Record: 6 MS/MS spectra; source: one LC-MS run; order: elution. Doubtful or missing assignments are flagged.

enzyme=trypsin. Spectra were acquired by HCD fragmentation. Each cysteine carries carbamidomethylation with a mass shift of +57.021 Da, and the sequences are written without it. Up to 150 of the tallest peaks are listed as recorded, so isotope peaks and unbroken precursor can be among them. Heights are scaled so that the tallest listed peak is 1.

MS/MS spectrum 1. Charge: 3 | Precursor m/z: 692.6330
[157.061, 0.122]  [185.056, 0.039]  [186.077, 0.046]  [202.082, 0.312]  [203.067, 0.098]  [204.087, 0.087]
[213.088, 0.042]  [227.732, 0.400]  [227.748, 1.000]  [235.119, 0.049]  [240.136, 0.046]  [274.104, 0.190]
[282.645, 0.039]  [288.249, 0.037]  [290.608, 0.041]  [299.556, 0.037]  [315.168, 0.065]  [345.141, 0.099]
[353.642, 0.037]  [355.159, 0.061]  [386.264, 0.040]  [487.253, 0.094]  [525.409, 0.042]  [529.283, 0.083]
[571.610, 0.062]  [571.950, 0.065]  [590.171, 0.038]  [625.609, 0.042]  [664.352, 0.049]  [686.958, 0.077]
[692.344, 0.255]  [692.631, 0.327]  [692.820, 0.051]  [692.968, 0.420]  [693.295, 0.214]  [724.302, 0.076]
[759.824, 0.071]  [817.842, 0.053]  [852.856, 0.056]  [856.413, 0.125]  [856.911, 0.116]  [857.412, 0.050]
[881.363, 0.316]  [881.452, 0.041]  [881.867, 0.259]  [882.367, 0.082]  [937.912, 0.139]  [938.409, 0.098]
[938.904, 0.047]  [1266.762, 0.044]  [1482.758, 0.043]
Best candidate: SNLGADAPHQN(deam)GECHPNEK
Match confidence: high, 85%
Mass error: +0.4 ppm
Peak labels: b2-NH3 (185.056), b2 (202.082), y4-H2O++ (235.119), b3 (315.168), b4-NH3 (355.159), y4 (487.253), y17+++ (625.609), parent-NH3+++ (686.958), parent+++ (692.631), parent+++ isotope (692.968), y12++ (724.302), y13++ (759.824), y15++ (852.856), y16++ (881.363), y16++ isotope (881.867), y16++ 2nd isotope (882.367), y17++ (937.912), y17++ isotope (938.409), y17++ 2nd isotope (938.904)

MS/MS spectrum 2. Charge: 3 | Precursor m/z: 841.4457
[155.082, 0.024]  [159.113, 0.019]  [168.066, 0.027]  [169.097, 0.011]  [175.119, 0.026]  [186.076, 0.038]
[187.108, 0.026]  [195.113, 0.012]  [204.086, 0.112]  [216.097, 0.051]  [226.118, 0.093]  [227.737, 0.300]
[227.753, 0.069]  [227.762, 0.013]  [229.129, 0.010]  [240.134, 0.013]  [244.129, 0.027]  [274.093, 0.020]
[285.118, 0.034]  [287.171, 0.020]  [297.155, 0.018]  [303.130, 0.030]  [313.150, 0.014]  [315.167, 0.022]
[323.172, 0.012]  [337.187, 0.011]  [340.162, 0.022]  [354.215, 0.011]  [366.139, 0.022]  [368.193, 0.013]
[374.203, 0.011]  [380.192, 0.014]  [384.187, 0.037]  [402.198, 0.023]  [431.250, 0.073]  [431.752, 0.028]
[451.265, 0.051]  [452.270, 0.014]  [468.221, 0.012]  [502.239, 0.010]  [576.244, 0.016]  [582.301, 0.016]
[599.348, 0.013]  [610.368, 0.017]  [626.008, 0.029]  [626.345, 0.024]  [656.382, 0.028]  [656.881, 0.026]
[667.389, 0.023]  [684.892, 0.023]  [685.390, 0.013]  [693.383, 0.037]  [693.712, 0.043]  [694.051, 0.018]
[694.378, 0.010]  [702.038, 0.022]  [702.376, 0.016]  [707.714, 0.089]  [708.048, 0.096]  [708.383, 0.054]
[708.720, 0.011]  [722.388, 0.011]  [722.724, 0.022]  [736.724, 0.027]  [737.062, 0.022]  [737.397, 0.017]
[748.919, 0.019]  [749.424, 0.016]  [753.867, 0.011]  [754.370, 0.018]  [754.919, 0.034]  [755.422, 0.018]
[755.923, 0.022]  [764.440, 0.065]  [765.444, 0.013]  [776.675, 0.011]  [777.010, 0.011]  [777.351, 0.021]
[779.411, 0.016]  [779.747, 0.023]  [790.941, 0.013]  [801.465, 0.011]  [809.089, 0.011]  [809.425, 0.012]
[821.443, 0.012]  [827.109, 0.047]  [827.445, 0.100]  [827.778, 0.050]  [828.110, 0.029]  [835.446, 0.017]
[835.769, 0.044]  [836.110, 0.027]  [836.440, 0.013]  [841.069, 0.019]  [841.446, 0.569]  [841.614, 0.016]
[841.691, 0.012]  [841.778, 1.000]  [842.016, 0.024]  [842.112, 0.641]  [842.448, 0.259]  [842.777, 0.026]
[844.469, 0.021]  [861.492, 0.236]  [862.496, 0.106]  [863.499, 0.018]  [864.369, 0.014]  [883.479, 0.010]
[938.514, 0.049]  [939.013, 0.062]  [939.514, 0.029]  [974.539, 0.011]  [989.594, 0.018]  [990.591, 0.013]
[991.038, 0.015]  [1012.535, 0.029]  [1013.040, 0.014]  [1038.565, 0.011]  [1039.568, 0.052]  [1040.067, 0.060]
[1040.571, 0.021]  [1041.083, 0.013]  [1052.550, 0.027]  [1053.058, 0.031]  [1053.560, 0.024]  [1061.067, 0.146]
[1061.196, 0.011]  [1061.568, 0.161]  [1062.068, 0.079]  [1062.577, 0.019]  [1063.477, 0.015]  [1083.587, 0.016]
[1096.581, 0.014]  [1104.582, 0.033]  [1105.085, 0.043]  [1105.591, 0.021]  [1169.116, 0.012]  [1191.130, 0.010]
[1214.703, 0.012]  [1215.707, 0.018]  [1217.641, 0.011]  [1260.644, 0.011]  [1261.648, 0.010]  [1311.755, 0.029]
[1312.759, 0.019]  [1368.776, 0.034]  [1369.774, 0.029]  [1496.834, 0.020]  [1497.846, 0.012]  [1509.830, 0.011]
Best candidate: VSGASPGGQQR(cit)QGPPQKPPGPAGPIR
Match confidence: high, 95%
Mass error: +0.1 ppm
Peak labels: a2 (159.113), b2-H2O (169.097), y1 (175.119), b2 (187.108), internal SGA (216.097), b3-H2O (226.118), b3 (244.129), a4 (287.171), b4-H2O (297.155), internal SGAS (303.130), internal GASP (313.150), b4 (315.167), internal PPQ (323.172), internal PGGQ (340.162), internal PQK (354.215), a5 (374.203), internal QGPP (380.192), b5-H2O (384.187), b5 (402.198), y9++ (431.250), y9++ isotope (431.752), internal PPQK (451.265), internal PPQK isotope (452.270), internal PGGQQ (468.221), y12-NH3++ (599.348), y6 (610.368), y13++ (656.382), y13++ isotope (656.881), y7 (667.389), y14++ (684.892), y14++ isotope (685.390), y15++ (748.919), y15++ isotope (749.424), y8 (764.440), y8 isotope (765.444), y24+++ (779.411), y24+++ isotope (779.747), parent-H2O+++ (835.446), parent-NH3+++ (835.769), parent-NH3+++ isotope (836.110), parent-NH3+++ 2nd isotope (836.440), parent+++ (841.446), parent+++ isotope (841.778), parent+++ 2nd isotope (842.112), parent+++ 3rd isotope (842.448), y9-NH3 (844.469), y9 (861.492), y9 isotope (862.496), y9 2nd isotope (863.499), y10 (989.594), y10 isotope (990.591), y20++ (1012.535), y20++ isotope (1013.040), y21-NH3++ (1052.550), y21-NH3++ isotope (1053.058), y21-NH3++ 2nd isotope (1053.560), y21++ (1061.067), y21++ isotope (1061.568), y21++ 2nd isotope (1062.068), y21++ 3rd isotope (1062.577), y22++ (1104.582), y22++ isotope (1105.085), y22++ 2nd isotope (1105.591), y12 (1214.703), y12 isotope (1215.707), y13 (1311.755), y13 isotope (1312.759), y14 (1368.776), y14 isotope (1369.774), y15 (1496.834), y15 isotope (1497.846)

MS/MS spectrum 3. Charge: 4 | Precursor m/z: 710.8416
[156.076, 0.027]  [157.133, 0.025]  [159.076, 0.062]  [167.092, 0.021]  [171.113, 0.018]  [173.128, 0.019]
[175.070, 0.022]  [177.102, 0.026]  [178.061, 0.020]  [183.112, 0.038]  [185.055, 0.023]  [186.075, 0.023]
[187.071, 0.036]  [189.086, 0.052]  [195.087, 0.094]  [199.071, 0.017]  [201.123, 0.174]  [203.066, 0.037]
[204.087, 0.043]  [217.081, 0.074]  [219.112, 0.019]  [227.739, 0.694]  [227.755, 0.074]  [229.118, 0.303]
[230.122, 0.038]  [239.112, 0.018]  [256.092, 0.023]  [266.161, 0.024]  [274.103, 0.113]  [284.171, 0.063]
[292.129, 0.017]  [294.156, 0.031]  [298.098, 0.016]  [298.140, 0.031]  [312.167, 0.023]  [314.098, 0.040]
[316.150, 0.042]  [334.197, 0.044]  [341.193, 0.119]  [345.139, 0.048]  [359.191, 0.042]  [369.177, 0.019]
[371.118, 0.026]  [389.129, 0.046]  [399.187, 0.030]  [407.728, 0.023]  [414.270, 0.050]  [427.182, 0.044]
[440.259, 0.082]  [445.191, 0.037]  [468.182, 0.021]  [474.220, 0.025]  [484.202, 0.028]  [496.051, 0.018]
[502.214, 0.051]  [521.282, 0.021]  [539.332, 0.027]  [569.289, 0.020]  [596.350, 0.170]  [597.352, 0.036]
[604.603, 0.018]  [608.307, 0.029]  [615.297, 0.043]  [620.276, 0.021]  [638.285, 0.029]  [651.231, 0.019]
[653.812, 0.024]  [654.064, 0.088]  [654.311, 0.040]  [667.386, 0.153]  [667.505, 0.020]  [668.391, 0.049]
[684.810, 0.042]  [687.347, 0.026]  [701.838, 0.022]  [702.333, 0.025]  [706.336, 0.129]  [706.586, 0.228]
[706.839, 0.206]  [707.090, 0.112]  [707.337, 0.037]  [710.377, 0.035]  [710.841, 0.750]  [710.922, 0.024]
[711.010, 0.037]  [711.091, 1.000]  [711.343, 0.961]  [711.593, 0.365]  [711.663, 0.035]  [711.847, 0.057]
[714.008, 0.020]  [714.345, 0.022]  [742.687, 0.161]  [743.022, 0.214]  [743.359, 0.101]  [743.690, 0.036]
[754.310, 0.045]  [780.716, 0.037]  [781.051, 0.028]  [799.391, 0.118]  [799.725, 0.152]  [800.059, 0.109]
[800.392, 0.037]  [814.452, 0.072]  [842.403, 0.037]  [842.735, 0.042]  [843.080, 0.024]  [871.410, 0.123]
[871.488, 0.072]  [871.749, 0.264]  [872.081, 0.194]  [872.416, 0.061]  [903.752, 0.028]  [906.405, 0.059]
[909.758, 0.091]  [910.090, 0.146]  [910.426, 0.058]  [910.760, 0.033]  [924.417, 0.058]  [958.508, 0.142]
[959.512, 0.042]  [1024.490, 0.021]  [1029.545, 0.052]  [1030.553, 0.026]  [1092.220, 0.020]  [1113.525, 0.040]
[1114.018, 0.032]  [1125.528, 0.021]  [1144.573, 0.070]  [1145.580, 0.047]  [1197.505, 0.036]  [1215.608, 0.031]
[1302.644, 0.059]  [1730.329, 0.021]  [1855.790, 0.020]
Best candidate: IDSEGISQN(deam)HTGQVASADASGFAGVVGHK
Match confidence: moderate, 75%
Could also be: IDSEGISQNHTGQ(deam)VASADASGFAGVVGHK (very low, 15%); IDSEGISQ(deam)NHTGQVASADASGFAGVVGHK (very low, 5%)
The doubt is over which residue is modified.
Peak labels (first sequence): internal TG (159.076), internal GH-CO (167.092), internal GI (171.113), internal DS-CO (175.070), internal DS-H2O (185.055), internal EG (187.071), internal SE-CO (189.086), internal GH (195.087), internal SE-H2O (199.071), a2 (201.123), internal DS (203.066), internal SE (217.081), internal FA (219.112), b2 (229.118), b2 isotope (230.122), internal HT (239.112), internal SEG-H2O (256.092), y2-H2O (266.161), internal SEG (274.103), y2 (284.171), internal SGF (292.129), internal VGH (294.156), b3-H2O (298.140), b3 (316.150), y7++ (334.197), y3 (341.193), internal ASAD (345.139), internal DSEG (389.129), y8++ (407.728), b4-H2O (427.182), y4 (440.259), b4 (445.191), internal SQN(deam)H (468.182), a5 (474.220), b5-H2O (484.202), b5 (502.214), y5 (539.332), y6 (596.350), y6 isotope (597.352), y13++ (608.307), b6 (615.297), y27++++ (653.812), y7 (667.386), y7 isotope (668.391), b13++ (684.810), y15++ (687.347), b7 (702.333), parent-H2O++++ (706.336), parent-NH3++++ (706.586), parent-NH3++++ isotope (706.839), parent-NH3++++ 2nd isotope (707.090), parent-NH3++++ 3rd isotope (707.337), parent++++ (710.841), parent++++ isotope (711.091), parent++++ 2nd isotope (711.343), parent++++ 3rd isotope (711.593), y23+++ (742.687), y23+++ isotope (743.022), y23+++ 2nd isotope (743.359), y23+++ 3rd isotope (743.690), y25+++ (799.391), y25+++ isotope (799.725), y25+++ 2nd isotope (800.059), y25+++ 3rd isotope (800.392), y8 (814.452), y26+++ (842.403), y26+++ isotope (842.735), y27+++ (871.410), y27+++ isotope (871.749), y27+++ 2nd isotope (872.081), y27+++ 3rd isotope (872.416), b18++ (906.405), y28+++ (909.758), y28+++ isotope (910.090), y28+++ 2nd isotope (910.426), y28+++ 3rd isotope (910.760), y10 (958.508), y10 isotope (959.512), y11 (1029.545), y11 isotope (1030.553), y23++ (1113.525), y23++ isotope (1114.018), y12 (1144.573), y12 isotope (1145.580), y13 (1215.608), y14 (1302.644)

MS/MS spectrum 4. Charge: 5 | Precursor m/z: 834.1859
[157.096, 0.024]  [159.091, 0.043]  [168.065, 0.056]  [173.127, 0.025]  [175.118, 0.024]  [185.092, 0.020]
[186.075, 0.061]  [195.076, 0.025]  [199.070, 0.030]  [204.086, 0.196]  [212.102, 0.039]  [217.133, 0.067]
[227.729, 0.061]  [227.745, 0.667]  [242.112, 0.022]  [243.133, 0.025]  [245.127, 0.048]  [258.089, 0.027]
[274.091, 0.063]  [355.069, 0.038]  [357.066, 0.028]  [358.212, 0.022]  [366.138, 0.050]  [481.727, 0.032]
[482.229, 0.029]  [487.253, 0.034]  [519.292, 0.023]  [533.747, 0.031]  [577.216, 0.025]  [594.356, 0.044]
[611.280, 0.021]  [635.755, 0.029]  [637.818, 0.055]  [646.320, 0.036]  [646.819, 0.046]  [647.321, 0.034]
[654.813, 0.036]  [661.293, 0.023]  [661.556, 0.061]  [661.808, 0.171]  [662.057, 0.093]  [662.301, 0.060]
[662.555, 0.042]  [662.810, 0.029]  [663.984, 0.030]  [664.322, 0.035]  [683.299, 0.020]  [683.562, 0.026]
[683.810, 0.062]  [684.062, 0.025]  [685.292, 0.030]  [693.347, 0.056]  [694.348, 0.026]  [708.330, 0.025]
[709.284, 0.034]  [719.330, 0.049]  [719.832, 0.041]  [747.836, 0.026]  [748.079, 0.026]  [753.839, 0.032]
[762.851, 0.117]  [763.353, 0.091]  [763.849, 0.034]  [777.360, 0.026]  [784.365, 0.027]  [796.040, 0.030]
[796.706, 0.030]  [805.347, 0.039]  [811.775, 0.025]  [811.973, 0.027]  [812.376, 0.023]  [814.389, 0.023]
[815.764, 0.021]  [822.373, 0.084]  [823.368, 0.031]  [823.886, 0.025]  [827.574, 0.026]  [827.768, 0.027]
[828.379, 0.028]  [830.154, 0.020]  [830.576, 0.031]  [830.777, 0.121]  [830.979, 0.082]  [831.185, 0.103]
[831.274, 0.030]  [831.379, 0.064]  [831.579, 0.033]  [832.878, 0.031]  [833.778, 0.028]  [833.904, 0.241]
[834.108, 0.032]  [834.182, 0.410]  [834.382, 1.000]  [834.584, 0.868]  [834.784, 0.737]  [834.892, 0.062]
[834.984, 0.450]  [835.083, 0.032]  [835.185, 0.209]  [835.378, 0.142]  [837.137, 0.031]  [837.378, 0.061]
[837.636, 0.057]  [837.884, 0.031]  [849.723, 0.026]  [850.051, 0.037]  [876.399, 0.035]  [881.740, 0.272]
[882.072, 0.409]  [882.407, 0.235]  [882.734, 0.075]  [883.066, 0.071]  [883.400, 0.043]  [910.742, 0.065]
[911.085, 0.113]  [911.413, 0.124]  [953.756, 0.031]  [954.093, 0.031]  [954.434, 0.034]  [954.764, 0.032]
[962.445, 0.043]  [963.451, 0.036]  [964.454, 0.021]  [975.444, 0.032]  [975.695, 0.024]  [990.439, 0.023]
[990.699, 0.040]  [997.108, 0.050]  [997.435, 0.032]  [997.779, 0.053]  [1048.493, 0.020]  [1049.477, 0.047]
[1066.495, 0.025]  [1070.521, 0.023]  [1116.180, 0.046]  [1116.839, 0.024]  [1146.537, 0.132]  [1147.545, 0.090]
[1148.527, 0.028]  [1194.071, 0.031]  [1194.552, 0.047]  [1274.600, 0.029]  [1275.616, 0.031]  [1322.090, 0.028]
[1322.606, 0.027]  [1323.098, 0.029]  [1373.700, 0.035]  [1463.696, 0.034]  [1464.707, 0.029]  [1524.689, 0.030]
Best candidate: NPGSTN(deam)HIPFLEESPCGSQNSSEHSVVKPSPGDSSGSLSR
Match confidence: moderate, 80%
Peak labels: y1 (175.118), b2-NH3 (195.076), b2 (212.102), internal PGS (242.112), y2-NH3 (245.127), y3-NH3 (358.212), y10++ (481.727), y10++ isotope (482.229), internal PFLE (487.253), y5 (519.292), b10++ (533.747), y13++ (637.818), b12++ (654.813), y7 (693.347), y7 isotope (694.348), b7 (709.284), b13++ (719.330), b13++ isotope (719.832), b14-H2O++ (753.839), b14++ (762.851), b14++ isotope (763.353), b14++ 2nd isotope (763.849), y24+++ (796.040), b8-NH3 (805.347), b8 (822.373), parent-H2O^5 (830.576), parent-NH3^5 (830.777), parent-NH3^5 isotope (830.979), parent-NH3^5 2nd isotope (831.185), parent-NH3^5 3rd isotope (831.379), parent^5 (834.182), parent^5 isotope (834.382), parent^5 2nd isotope (834.584), parent^5 3rd isotope (834.784), y26+++ (881.740), y26+++ isotope (882.072), y26+++ 2nd isotope (882.407), y26+++ 3rd isotope (882.734), y27+++ (910.742), y28+++ (953.756), y28+++ isotope (954.093), y28+++ 2nd isotope (954.434), y28+++ 3rd isotope (954.764), y10 (962.445), y10 isotope (963.451), y10 2nd isotope (964.454), b10-H2O (1048.493), y11 (1049.477), b10 (1066.495), y12 (1146.537), y12 isotope (1147.545), y26++ (1322.090), y14 (1373.700), b14 (1524.689)

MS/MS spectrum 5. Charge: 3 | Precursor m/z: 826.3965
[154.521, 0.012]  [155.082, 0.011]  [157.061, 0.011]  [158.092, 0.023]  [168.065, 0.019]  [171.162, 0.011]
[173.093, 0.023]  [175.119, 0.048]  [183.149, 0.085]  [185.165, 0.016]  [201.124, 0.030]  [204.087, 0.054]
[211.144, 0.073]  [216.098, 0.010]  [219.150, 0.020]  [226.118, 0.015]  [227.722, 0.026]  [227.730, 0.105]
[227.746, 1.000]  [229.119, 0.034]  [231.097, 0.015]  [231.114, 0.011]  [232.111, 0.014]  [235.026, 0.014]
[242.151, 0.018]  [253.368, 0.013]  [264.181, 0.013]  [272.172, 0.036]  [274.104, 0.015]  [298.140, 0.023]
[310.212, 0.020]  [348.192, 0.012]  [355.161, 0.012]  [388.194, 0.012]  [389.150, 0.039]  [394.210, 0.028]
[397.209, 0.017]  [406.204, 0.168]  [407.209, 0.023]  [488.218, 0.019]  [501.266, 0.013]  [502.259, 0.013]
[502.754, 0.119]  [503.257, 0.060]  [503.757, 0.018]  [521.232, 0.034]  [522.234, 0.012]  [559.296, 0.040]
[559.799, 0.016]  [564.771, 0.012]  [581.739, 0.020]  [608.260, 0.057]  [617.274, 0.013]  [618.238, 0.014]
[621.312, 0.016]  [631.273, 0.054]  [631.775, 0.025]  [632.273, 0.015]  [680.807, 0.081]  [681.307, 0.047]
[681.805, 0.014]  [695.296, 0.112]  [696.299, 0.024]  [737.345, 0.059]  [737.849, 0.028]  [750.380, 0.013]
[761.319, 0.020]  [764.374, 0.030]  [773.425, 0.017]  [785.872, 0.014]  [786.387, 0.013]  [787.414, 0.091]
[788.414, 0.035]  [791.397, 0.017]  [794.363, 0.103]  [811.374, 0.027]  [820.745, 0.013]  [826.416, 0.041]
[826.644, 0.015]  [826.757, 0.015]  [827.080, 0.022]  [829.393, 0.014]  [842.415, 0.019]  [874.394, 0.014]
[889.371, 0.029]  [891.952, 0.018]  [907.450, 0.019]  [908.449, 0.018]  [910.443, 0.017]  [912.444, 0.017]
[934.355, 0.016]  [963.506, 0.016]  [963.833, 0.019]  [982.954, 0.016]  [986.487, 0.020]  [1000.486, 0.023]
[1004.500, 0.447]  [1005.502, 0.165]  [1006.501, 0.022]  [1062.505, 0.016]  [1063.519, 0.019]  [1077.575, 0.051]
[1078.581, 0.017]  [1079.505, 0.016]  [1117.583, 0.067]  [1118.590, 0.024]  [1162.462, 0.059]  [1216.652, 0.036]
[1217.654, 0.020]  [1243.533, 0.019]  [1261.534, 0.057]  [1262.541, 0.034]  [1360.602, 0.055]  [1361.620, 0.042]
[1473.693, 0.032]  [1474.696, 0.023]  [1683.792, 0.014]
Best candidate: VECVGSEGASEGVVLPLVSSN(deam)SGSR
Match confidence: very high, 99%
Mass error: -3.0 ppm
Peak labels: y1-NH3 (158.092), y1 (175.119), internal LP-CO (183.149), a2 (201.124), internal LP (211.144), internal GAS (216.098), b2 (229.119), internal GSE (274.104), internal VLP (310.212), y4-H2O (388.194), b3 (389.150), y4 (406.204), y4 isotope (407.209), b4 (488.218), y10++ (502.754), y10++ isotope (503.257), y10++ 2nd isotope (503.757), y5 (521.232), y5 isotope (522.234), y11++ (559.296), y11++ isotope (559.799), y6 (608.260), y7 (695.296), y7 isotope (696.299), b7 (761.319), y8 (794.363), b9 (889.371), y9 (907.450), y9 isotope (908.449), y10-H2O (986.487), y10 (1004.500), y10 isotope (1005.502), y10 2nd isotope (1006.501), y11 (1117.583), y11 isotope (1118.590), b12 (1162.462), y12 (1216.652), y12 isotope (1217.654), b13-H2O (1243.533), b13 (1261.534), b13 isotope (1262.541), b14 (1360.602), b15 (1473.693), b15 isotope (1474.696)

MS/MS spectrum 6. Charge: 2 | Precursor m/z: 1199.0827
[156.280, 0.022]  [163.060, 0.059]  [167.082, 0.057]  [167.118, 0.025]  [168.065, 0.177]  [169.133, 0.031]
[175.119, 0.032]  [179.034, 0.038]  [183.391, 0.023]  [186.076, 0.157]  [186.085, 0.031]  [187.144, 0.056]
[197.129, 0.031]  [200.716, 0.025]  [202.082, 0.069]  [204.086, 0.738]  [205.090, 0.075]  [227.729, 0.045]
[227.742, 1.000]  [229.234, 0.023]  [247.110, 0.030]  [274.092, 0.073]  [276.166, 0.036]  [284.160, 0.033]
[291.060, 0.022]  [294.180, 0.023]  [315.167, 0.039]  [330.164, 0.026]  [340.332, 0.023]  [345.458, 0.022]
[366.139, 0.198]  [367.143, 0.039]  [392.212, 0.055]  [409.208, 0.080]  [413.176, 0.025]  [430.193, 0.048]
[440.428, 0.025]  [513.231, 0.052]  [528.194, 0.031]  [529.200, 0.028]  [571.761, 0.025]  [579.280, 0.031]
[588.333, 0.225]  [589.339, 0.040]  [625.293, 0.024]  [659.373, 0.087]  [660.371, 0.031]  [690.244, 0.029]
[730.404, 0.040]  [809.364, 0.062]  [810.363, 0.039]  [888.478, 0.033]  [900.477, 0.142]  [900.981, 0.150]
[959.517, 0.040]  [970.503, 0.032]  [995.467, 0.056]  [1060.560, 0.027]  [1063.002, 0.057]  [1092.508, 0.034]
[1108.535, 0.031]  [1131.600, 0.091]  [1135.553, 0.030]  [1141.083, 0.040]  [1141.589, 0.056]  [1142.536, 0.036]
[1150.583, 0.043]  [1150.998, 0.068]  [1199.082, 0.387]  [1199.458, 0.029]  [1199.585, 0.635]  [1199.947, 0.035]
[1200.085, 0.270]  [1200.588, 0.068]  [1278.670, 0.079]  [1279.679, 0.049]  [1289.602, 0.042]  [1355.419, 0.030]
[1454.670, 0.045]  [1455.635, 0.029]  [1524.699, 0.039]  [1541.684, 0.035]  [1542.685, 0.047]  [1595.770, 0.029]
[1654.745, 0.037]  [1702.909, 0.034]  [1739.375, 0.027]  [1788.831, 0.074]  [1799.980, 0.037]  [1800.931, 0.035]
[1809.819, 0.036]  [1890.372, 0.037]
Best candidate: TIDTS(ph)PPVDIFATASAAAPVSSAK
Match confidence: high, 85%
Could also be: TIDT(ph)SPPVDIFATASAAAPVSSAK (very low, 10%)
The doubt is over which residue is modified.
Mass error: -0.2 ppm
Peak labels (first sequence): a2 (187.144), b2-H2O (197.129), b3 (330.164), y4 (392.212), y6 (588.333), y6 isotope (589.339), y7 (659.373), y7 isotope (660.371), y8 (730.404), y10 (888.478), y19++ (900.477), y19++ isotope (900.981), y11 (959.517), y12 (1060.560), y13 (1131.600), parent++ (1199.082), parent++ isotope (1199.585), parent++ 2nd isotope (1200.085), parent++ 3rd isotope (1200.588), y14 (1278.670), y14 isotope (1279.679), y18 (1702.909), y19 (1799.980), b18 (1809.819)